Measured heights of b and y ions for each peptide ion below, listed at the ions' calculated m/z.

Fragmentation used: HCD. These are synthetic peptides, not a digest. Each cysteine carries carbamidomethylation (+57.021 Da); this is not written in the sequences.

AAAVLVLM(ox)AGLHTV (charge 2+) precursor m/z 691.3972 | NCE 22
143.081, 7 (b2+)
214.119, 36 (b3+)
219.134, 15 (y2+)
313.187, 64 (b4+)
356.193, 30 (y3+)
426.271, 73 (b5+)
469.277, 13 (y4+)
525.340, 62 (b6+)
526.298, 39 (y5+)
535.307, 7 (y10++)
582.334, 17 (b12++)
584.842, 16 (y11++)
597.336, 34 (y6+)
620.360, 13 (y12++)
632.858, 11 (b13++)
638.424, 27 (b7+)
744.371, 51 (y7+)
785.459, 22 (b8+)
856.496, 28 (b9+)
857.455, 100 (y8+)
913.518, 14 (b10+)
956.523, 87 (y9+)
1026.602, 12 (b11+)
1069.607, 75 (y10+)
1163.661, 8 (b12+)
1168.676, 8 (y11+)
1239.713, 5 (y12+)

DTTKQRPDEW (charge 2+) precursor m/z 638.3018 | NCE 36
205.097, 31 (y1+)
217.082, 29 (b2+)
334.140, 5 (y2+)
365.696, 3 (b6++)
414.222, 11 (b7++)
446.225, 3 (b4+)
471.736, 31 (b8++)
479.741, 30 (y7++)
530.265, 27 (y8++)
536.257, 15 (b9++)
546.219, 22 (y4+)
574.283, 7 (b5+)
580.788, 19 (y9++)
702.321, 40 (y5+)
730.384, 13 (b6+)
827.437, 6 (b7+)
830.379, 100 (y6+)
942.464, 14 (b8+)
958.474, 55 (y7+)
1059.522, 36 (y8+)
1071.506, 7 (b9+)

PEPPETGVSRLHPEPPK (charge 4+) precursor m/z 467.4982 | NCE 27
147.113, 3 (y1+)
227.103, 24 (b2+)
244.166, 3 (y2+)
284.160, 14 (y5++)
324.155, 5 (b3+)
341.218, 19 (y3+)
421.208, 2 (b4+)
434.226, 3 (b12+++)
439.914, 3 (y12+++)
466.577, 6 (b13+++)
509.591, 3 (b14+++)
515.279, 12 (y14+++)
530.799, 2 (y9++)
541.942, 5 (b15+++)
547.630, 100 (y15+++)
550.251, 2 (b5+)
567.314, 3 (y5+)
608.844, 5 (y11++)
650.836, 24 (b12++)
659.367, 5 (y12++)
699.362, 4 (b13++)
723.889, 2 (y13++)
772.415, 8 (y14++)

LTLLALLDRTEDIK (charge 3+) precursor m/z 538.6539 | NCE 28
147.113, 8 (y1+)
215.139, 27 (b2+)
260.197, 36 (y2+)
328.223, 5 (b3+)
375.224, 2 (y3+)
441.307, 1 (b4+)
495.267, 3 (y8++)
551.809, 8 (y9++)
587.327, 37 (y10++)
643.869, 46 (y11++)
700.411, 100 (y12++)
750.935, 43 (y13++)
761.415, 2 (y6+)
876.442, 1 (y7+)
989.526, 2 (y8+)
1173.647, 1 (y10+)

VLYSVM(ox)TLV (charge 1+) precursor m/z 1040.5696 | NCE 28
213.160, 43 (b2+)
376.223, 34 (b3+)
463.255, 58 (b4+)
479.253, 92 (y4+)
562.324, 43 (b5+)
578.322, 22 (y5+)
665.354, 17 (y6+)
709.359, 60 (b6+)
810.407, 100 (b7+)
828.417, 22 (y7+)
923.491, 54 (b8+)